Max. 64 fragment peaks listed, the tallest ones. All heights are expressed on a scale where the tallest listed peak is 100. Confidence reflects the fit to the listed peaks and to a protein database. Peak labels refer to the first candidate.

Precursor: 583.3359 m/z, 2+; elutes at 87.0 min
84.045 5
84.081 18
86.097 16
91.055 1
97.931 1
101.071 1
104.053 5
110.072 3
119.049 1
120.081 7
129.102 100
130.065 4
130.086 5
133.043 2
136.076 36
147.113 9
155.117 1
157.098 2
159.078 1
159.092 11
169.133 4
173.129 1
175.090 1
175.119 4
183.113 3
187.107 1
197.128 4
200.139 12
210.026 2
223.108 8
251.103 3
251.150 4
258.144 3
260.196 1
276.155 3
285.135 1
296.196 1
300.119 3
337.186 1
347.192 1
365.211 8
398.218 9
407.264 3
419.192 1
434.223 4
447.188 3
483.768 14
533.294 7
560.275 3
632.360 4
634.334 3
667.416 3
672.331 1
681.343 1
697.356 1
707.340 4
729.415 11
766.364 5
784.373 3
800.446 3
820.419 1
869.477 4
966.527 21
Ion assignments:
147.113 → y1 +K
260.196 → y2 +L
407.264 → y3 +F
667.416 → y5 +FL
869.477 → y7 +SD
966.527 → y8 +P
483.768 → y8^2
200.139 → b2 +AK
129.102 → y1-18
130.086 → y1-17
183.113 → b2-17
300.119 → int PSD
447.188 → int PSDF
560.275 → int PSDFL
707.340 → int PSDFLF
84.081 → imm. K-17
86.097 → imm. L/I
120.081 → imm. F
Assignment: AKPSDFLFLK (99%)
Formula: C57H88N12O14
Calculated mass: 1164.6543 Da
Matched intensity: 56%
Source protein: Uncharacterized protein (NEMVEDRAFT_v1g115630, A7SEW2)
Measured neutral mass: 1164.657 Da
Order not fixed by the main ion series: A1-K2, S4-D5, F6-L7

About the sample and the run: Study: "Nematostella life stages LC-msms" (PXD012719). The sample was obtained from Nematostella vectensis. Digestion: trypsin. MS2 spectra: HCD, acquired on Q Exactive.